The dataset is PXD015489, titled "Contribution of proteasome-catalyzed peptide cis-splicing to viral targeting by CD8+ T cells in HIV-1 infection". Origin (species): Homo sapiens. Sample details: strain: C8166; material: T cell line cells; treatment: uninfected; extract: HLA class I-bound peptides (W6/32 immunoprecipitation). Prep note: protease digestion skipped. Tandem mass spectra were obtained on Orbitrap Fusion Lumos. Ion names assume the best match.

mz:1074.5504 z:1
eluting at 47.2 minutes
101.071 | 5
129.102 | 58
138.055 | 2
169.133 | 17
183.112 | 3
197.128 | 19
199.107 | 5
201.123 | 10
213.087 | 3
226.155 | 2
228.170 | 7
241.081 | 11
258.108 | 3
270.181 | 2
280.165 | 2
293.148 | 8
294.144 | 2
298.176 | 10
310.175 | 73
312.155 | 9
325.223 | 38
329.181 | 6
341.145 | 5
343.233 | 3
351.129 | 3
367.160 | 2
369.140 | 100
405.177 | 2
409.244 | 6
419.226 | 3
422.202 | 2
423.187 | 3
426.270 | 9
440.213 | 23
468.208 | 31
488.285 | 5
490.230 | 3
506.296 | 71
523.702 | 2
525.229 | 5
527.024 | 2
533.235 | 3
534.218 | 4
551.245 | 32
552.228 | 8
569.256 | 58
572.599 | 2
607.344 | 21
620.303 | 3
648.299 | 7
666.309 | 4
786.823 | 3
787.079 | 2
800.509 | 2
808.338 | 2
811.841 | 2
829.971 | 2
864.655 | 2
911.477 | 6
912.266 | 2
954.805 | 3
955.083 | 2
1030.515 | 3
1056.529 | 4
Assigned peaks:
y2 +KY: 310.175
y3 +V: 409.244
y4 +P: 506.296
y5 +T: 607.344
b2 +(pyro)-QE: 241.081
b3 +Q: 369.140
b4 +V: 468.208
b5 +T: 569.256
b6 +P: 666.309
y4-H2O: 488.285
b5-H2O: 551.245
b5-NH3: 552.228
b6-H2O: 648.299
a2: 213.087
a3: 341.145
a4: 440.213
precursor-H2O: 1056.529
int. PV-CO: 169.133
int. VT-H2O: 183.112
int. PV: 197.128
int. TP: 199.107
int. VT: 201.123
int. VK: 228.170
int. EQ: 258.108
int. VTP-H2O: 280.165
int. VTP: 298.176
int. PVK: 325.223
int. QVT: 329.181
int. TPVK: 426.270
Imm-Q: 101.071
Interpretation: (pyro)-QEQVTPVKY, 99%
Mods: cyclisation to pyroglutamate on the N-terminus | Chemical formula: C49H75N11O16 | Calculated mass: 1073.5393 Da | Mass error: +3.5 ppm | Explained intensity: 79% | Cleavages seen: 6 of 8 | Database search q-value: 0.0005 | Protein's organism: Homo sapiens | Precursor neutral mass: 1073.543 Da